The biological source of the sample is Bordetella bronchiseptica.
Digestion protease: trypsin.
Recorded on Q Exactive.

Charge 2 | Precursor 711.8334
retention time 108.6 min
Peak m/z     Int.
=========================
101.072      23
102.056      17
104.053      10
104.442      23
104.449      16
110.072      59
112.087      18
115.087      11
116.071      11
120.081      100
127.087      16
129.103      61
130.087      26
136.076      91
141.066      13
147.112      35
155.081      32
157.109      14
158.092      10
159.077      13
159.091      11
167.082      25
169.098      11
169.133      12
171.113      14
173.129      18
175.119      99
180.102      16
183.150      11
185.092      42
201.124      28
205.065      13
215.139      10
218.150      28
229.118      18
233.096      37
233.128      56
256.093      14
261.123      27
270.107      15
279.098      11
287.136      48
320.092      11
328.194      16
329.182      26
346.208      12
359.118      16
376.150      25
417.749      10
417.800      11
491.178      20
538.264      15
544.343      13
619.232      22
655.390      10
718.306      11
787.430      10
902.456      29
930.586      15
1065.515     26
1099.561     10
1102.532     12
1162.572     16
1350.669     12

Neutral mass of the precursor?
1421.652 Da, i.e. (m/z − 1.00728) × 2.

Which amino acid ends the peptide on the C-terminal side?
Lysine, K.

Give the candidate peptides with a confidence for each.
EMPYDDQVVQAK
Confidence in the match: 99%
Other contenders: n/a

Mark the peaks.
147.112 (y1+), 218.150 (y2+), 346.208 (y3+), 544.343 (y5+), 787.430 (y7+), 902.456 (y8+), 1065.515 (y9+), 1162.572 (y10+), 129.103 (y1-H2O+), 130.087 (y1-NH3+), 201.124 (y2-NH3+), 329.182 (y3-NH3+), 328.194 (y6-NH3++), 102.056 (a1+), 233.096 (a2+), 359.118 (DDQ internal), 376.150 (PYD internal), 491.178 (PYDD internal), 619.232 (PYDDQ internal), 718.306 (PYDDQV internal), 101.072 (imm. Q), 104.053 (imm. M), 136.076 (imm. Y)